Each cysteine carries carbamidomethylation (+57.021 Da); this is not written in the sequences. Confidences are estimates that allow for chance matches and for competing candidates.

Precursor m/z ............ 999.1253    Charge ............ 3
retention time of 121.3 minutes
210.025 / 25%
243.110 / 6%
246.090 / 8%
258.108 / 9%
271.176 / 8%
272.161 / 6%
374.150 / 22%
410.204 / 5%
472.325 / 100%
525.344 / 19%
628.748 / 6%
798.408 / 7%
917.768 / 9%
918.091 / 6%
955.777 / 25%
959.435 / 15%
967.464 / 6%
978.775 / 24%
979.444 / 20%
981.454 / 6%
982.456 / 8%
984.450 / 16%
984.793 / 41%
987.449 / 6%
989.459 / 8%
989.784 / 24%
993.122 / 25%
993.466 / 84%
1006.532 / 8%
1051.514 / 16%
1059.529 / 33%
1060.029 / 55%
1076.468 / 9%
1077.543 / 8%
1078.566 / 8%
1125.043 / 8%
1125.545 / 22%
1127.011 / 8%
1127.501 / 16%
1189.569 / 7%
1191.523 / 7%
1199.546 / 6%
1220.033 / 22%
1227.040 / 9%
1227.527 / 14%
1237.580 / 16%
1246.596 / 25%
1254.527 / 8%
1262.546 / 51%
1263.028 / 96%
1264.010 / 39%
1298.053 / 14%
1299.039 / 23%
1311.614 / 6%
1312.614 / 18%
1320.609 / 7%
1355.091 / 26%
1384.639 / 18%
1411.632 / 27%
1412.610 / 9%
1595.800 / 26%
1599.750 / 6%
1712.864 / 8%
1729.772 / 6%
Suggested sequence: unassigned
Precursor neutral mass: 2994.354 Da

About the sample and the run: The protein sample was treated with trypsin for digestion. The data come from Q Exactive.